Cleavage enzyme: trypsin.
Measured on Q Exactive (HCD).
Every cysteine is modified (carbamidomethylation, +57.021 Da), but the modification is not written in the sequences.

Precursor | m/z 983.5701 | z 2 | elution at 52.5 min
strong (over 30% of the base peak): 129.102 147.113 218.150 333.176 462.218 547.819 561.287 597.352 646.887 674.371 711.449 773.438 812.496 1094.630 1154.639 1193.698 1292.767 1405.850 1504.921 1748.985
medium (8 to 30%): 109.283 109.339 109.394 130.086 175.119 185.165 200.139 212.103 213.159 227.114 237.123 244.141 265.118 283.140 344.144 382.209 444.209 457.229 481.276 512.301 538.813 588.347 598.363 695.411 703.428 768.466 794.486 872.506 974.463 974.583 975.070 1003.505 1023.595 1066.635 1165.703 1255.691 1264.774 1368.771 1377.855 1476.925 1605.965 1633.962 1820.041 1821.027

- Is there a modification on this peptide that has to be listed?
  No, nothing to report.

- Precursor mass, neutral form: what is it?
  It is 1965.126 Da, since (m/z − 1.00728) × 2 gives that value.

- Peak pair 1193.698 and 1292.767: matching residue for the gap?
  The gap comes to 99.069. The residue that fits is valine (V), residue mass 99.068.

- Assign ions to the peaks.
  129.102 y1-H2O+, 130.086 y1-NH3+, 147.113 y1+, 185.165 int VI-CO, 200.139 y2-H2O+, 212.103 int PN, 213.159 int VI, 218.150 y2+, 227.114 b2-NH3+, 244.141 b2+, 283.140 int PNA, 333.176 y3+, 344.144 int VED, 382.209 int PNAV, 444.209 y4-H2O+, 457.229 int IVED, 462.218 y4+, 481.276 int PNAVV, 512.301 b9++, 538.813 b10-H2O++, 547.819 b10++, 561.287 y5+, 588.347 b11-H2O++, 597.352 b11++, 598.363 b5+, 646.887 b12++, 674.371 y6+, 703.428 b13++, 711.449 b6+, 773.438 y7+, 794.486 b7-H2O+, 812.496 b7+, 872.506 y8+, 1023.595 b9+, 1066.635 a10+, 1094.630 b10+, 1154.639 y11+, 1165.703 a11+, 1193.698 b11+, 1255.691 y12+, 1264.774 a12+, 1292.767 b12+, 1368.771 y13+, 1377.855 a13+, 1405.850 b13+, 1476.925 a14+, 1504.921 b14+, 1605.965 a15+, 1633.962 b15+, 1748.985 b16+

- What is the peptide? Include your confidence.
  SRQLLLTPNAVVIVEDAK [99%]

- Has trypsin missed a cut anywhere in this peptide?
  Number missed: 1, directly after R2.